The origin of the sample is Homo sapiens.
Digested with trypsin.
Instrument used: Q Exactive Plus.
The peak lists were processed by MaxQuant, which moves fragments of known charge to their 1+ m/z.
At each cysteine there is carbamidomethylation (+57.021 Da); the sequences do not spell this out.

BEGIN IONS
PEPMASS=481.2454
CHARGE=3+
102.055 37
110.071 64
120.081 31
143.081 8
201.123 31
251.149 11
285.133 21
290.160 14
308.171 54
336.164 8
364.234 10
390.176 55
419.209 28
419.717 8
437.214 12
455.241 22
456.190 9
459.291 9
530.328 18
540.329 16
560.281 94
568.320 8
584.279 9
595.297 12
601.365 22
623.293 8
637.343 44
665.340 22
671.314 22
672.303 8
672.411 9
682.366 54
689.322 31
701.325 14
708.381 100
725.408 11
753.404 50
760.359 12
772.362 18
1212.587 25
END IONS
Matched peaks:
390.176 → y3
560.281 → y5
689.322 → y6
760.359 → y7
364.234 → b3
568.320 → b5
682.366 → b6
753.404 → b7
671.314 → y6-H2O
336.164 → y6-H2O 2+
665.340 → b6-NH3
540.329 → a5
725.408 → a7
251.149 → internal LH
285.133 → internal HF
308.171 → internal LHG
437.214 → internal EGIH
455.241 → internal LHGF
102.055 → imm E
110.071 → imm H
120.081 → imm F
Ranking:
1. LLHGFNAEGIHFS: 0.99
Calculated mass: 1440.7150 Da
Share of listed intensity explained: 62%
Bond coverage: 6 of 12
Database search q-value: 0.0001
Organism: Homo sapiens